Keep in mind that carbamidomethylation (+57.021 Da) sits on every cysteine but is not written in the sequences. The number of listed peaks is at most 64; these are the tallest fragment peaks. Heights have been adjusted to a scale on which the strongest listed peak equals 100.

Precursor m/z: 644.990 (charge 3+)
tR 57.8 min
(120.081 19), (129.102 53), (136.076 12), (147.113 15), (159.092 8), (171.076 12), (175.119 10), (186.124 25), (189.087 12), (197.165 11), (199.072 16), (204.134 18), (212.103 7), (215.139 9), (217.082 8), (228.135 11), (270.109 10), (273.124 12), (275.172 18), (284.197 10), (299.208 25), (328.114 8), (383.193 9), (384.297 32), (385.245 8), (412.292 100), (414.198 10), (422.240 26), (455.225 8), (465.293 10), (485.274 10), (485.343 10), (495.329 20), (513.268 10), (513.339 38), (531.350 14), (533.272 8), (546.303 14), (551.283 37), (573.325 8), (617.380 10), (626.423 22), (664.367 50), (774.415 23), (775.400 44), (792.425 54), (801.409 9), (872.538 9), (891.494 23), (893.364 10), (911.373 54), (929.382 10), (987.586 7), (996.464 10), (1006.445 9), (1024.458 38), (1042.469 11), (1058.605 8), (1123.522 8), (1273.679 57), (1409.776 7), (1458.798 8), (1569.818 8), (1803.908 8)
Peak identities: {"y1": 147.113, "y2": 204.134, "y3": 275.172, "y4": 422.240, "y5": 551.283, "y6": 664.367, "y7": 792.425, "y8": 891.494, "y12": 1273.679, "y14": 1458.798, "y17": 1803.908, "b2": 217.082, "b9": 929.382, "b10": 1042.469, "y1-H2O": 129.102, "y2-H2O": 186.124, "y5-H2O": 533.272, "y7-H2O": 774.415, "y7-NH3": 775.400, "y15-H2O": 1569.818, "b2-H2O": 199.072, "b3-H2O": 328.114, "b9-H2O": 911.373, "b10-H2O": 1024.458, "b11-H2O": 1123.522, "a2": 189.087, "int VQ": 228.135, "int PGD": 270.109, "int PGDI": 383.193, "imm. F": 120.081}
Best hit: ESEEGKPGDIVQIEFAGK (99%)
Formula: C84H133N21O31; Calculated mass: 1931.9476 Da; Cleavages seen: 13 of 17; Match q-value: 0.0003; Measured neutral mass: 1931.948 Da

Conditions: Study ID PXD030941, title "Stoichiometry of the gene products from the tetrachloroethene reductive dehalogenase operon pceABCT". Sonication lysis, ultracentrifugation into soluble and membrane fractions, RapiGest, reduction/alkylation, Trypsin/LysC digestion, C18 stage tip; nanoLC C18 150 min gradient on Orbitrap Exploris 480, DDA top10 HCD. The proteins underwent trypsin digestion. Analysis was carried out on Orbitrap Exploris 480.